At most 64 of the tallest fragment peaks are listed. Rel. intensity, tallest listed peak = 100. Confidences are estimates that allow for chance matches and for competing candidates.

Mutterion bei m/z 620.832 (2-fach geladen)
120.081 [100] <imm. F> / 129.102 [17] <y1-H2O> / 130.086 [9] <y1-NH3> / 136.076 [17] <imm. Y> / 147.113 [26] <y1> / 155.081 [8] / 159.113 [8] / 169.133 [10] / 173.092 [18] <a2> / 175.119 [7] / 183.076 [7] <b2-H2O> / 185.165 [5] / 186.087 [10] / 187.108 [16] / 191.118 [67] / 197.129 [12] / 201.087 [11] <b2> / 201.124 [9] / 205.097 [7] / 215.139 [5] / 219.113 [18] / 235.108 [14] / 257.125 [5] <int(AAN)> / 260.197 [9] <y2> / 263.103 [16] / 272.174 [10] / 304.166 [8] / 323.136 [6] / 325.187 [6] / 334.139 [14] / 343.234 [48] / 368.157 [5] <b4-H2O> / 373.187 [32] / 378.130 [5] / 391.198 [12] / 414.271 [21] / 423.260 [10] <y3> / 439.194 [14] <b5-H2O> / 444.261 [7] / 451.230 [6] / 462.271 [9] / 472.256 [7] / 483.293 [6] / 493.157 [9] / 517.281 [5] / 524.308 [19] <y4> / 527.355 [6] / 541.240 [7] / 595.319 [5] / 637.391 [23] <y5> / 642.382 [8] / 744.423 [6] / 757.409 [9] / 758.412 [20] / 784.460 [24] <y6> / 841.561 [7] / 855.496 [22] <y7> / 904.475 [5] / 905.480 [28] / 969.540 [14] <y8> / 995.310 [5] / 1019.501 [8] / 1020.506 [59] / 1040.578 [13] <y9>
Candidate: EAANAFLTYLK (confidence 0.99)
Theoretical neutral mass: 1239.6499 Da | Share of listed intensity explained: 38% | Bonds covered: 9 of 10 | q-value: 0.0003 | Neutral mass: 1239.649 Da

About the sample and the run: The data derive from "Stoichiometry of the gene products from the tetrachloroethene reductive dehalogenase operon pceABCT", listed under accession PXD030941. Digestion was done with trypsin. Data were collected on Orbitrap Exploris 480.